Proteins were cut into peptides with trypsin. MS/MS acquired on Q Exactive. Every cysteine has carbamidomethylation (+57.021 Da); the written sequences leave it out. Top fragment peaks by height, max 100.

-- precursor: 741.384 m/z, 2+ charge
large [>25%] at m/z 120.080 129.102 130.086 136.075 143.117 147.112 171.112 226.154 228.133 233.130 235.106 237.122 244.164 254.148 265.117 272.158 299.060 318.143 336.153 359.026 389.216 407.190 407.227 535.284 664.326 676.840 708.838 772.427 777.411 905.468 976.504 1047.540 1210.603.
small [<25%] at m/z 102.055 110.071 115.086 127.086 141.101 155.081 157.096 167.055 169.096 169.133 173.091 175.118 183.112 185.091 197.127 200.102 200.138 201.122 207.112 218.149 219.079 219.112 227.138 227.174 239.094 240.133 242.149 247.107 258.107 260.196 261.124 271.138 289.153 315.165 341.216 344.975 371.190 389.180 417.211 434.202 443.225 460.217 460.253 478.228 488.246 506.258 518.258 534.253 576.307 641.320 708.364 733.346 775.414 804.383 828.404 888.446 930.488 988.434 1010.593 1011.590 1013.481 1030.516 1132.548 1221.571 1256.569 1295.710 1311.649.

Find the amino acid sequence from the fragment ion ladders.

The neutral mass calculated from the precursor m/z 741.384 and charge 2+ is 1480.753 Da.

Reading the y ions from the C-terminus, with water plus a proton (19.018) as the start:
y1 147.112: +128.094 = K
y2 244.164: +97.052 = P
y3 407.227: +163.063 = Y
y4 535.284: +128.057 = Q
y5 664.326: +129.042 = E
y6 777.411: +113.085 = L/I
y7 905.468: +128.057 = Q
y8 976.504: +71.036 = A
y9 1047.540: +71.036 = A
y10 1210.603: +163.063 = Y
y11 1311.649: +101.046 = T
Gap between the last y ion and the whole peptide (MH+): 170.11 = a mass that would fit A + V, or G + L/I

b series, read from the N-terminus, beginning at a proton (1.007):
b2 171.112: +170.105 = a mass that would fit A + V, or G + L/I
b3 272.158: +101.046 = T
b5 506.258: +234.100 = a mass that would fit A + Y, or F + S, or H + P

These singly charged ions give only part of the sequence: (170.105 Da)TYAAQLEQYPK. I and L are not distinguished.

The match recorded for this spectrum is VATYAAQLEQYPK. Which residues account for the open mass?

170.105 Da is VA, whose residues add up to 170.106.
The peptide's calculated mass is 1480.756 Da.

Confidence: 0.99
Ions assigned:
ion	m/z
y2	244.16
b2	171.11
y9	1047.54
int TY-CO	237.12
y8	976.50
Y immonium	136.08
y1-H2O	129.10
y3	407.23
b3	272.16
b3-H2O	254.15
y1	147.11
a2	143.12
y6	777.41
int ATY	336.15
int TY	265.12
int ATY-H2O	318.14
y7	905.47
y5	664.33
int YA	235.11
y10	1210.60
int ATYA	407.19
y4	535.28
y1-NH3	130.09
y2-H2O	226.15
y3-H2O	389.22
y7-NH3	888.45
int AT	173.09
int YA-CO	207.11
int YP	261.12
y11	1311.65
int QLE	371.19
int AAQ	271.14
int QYP	389.18
b4-H2O	417.21
b5-H2O	488.25
b11-NH3	1221.57
E immonium	102.06
int QL	242.15
int AQ	200.10
b5	506.26
int TY-H2O	247.11
int EQ	258.11
int YAAQ	434.20
y2-NH3	227.14
int LEQY	534.25
y4-NH3	518.26
int AT-H2O	155.08
y9-NH3	1030.52